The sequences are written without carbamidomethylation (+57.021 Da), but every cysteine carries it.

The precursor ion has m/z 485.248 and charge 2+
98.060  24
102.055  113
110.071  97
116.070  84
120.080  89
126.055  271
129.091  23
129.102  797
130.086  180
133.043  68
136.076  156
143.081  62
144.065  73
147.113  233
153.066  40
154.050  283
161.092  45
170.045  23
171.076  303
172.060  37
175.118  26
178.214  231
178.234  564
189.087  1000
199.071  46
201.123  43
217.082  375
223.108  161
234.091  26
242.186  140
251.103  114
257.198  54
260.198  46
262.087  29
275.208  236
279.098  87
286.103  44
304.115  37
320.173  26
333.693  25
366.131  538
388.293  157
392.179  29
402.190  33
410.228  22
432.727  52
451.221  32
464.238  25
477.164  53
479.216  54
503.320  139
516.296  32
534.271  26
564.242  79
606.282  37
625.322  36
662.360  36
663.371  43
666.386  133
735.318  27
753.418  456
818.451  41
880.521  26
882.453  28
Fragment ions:
y1+ +K 147.113
y2+ +K 275.208
y3+ +L 388.293
y4+ +D 503.320
y5+ +Y 666.386
y5++ 333.693
y6+ +S 753.418
y7+ +E 882.453
b2+ +SE 217.082
b3+ +S 304.115
y1-H2O+ 129.102
y1-NH3+ 130.086
y2-H2O+ 257.198
y7-H2O++ 432.727
b2-H2O+ 199.071
b3-H2O+ 286.103
a2+ 189.087
internal SYD 366.131
internal YDL 392.179
internal SYDL 479.216
imm E 102.055
imm Y 136.076
Likeliest peptide: SESYDLKK
Confidence: very strong
PTMs: none
Chemical formula: C42H68N10O16
Share of listed intensity explained: 58%
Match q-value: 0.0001
Neutral mass: 968.481 Da
Residues whose order the peaks leave open: none

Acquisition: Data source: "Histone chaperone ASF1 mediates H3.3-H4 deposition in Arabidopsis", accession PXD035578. Source species: Arabidopsis thaliana. Sample conditions: strain: Col-0; method: IP-MS, 140 min gradient, Orbitrap. Digest: trypsin. The peptide ions were fragmented by HCD.